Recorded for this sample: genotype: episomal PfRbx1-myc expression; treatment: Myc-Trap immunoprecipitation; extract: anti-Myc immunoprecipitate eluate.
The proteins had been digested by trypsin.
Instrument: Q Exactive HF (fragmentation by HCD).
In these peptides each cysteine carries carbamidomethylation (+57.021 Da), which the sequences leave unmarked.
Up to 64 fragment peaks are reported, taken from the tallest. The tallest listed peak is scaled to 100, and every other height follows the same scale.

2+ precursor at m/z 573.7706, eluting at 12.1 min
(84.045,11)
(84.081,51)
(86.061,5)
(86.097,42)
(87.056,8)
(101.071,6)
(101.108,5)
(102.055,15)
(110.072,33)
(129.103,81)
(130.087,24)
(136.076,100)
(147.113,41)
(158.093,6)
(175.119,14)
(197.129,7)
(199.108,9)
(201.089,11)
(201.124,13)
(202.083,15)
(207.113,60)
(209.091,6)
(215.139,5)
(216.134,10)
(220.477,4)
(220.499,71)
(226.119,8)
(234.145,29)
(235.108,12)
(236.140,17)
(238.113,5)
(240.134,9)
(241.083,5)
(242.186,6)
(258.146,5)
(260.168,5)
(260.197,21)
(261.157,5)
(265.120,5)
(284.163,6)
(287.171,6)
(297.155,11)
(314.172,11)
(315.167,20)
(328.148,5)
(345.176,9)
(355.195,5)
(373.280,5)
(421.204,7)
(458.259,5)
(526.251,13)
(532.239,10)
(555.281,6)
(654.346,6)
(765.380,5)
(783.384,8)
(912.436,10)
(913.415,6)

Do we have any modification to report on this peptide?
No, none.

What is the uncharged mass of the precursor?
Take the m/z, subtract 1.00728, multiply what remains by 2, and you get 1145.527 Da.

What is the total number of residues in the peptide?
Residue count: 9.

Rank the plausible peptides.
AYEEKYESK (0.99)

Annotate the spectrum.
Y immonium: 136.076
y1-H2O: 129.103
a2: 207.113
K-NH3 immonium: 84.081
y1: 147.113
y2: 234.145
y1-NH3: 130.087
E immonium: 102.055
y4: 526.251
b2: 235.108
E-H2O immonium: 84.045
y2-H2O: 216.134
y7: 912.436
y3-H2O: 345.176
y6: 783.384
y5: 654.346
K immonium: 101.108
y6-H2O: 765.380

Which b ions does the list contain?
b2.

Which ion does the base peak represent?
The peak at m/z 136.076 comes from Y immonium, that is, the immonium ion of tyrosine.

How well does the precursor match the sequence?
The expected m/z is 573.7693, making the error +2.2 ppm.

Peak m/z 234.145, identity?
m/z 234.145: y2, the last 2 residues (SK), charge 1+.